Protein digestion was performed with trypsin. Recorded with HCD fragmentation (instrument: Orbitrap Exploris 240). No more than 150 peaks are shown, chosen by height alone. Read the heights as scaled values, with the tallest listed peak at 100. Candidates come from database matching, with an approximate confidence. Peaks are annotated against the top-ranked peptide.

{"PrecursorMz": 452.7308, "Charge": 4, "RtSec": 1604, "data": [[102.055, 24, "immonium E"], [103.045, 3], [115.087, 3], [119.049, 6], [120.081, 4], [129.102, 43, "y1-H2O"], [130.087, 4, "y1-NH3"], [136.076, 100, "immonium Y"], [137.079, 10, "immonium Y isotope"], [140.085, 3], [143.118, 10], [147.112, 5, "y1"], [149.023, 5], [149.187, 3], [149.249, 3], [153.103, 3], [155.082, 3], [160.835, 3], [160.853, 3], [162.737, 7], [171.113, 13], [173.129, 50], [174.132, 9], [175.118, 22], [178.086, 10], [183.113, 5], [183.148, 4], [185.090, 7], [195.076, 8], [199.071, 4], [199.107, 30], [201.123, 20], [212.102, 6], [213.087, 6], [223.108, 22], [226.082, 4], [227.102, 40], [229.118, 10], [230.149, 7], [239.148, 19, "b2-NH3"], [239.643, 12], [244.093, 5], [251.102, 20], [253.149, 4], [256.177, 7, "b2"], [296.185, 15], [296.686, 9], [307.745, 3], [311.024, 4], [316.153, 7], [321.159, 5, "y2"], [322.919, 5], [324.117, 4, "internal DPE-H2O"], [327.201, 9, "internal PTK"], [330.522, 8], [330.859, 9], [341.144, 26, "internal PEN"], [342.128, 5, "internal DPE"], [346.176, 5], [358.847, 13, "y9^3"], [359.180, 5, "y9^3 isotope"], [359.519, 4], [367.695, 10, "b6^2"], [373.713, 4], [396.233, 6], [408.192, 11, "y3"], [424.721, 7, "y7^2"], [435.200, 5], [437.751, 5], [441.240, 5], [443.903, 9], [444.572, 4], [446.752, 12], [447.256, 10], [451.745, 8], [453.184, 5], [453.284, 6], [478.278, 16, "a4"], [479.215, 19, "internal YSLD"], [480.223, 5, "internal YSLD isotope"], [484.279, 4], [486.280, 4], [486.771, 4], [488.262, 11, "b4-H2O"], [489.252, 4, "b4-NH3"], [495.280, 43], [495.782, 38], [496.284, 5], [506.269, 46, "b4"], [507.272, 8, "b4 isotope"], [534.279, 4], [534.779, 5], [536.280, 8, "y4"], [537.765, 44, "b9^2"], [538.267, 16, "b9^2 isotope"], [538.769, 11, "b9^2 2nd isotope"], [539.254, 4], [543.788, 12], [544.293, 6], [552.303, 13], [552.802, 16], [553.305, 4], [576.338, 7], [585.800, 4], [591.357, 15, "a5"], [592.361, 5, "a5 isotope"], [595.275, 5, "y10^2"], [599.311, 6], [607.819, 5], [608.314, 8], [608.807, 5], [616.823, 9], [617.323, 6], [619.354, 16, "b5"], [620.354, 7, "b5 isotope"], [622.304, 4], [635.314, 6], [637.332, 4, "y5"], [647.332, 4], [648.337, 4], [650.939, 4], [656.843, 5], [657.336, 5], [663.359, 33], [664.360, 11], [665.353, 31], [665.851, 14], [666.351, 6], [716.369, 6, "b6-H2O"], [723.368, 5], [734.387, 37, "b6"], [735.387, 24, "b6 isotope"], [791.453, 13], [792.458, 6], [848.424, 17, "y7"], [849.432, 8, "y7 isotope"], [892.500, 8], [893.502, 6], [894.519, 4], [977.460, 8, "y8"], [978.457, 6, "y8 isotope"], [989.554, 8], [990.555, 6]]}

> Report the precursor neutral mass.
Subtract 1.00728 from the m/z and multiply the result by 4: 1806.894 Da.

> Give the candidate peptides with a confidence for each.
VRYSLDPENPTKSC[Propionamide]K
Reliability: 90%

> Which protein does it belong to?
Large ribosomal subunit protein uL22 (RPL17, P18621), residues 2 to 16.

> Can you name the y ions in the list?
y1, y2, y3, y4, y5, y7, y8, y9 and y10.

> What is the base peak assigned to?
The peak at m/z 136.076 belongs to immonium Y, i.e. the immonium ion of tyrosine.

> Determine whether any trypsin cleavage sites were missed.
The peptide has 2, after R2 and K12.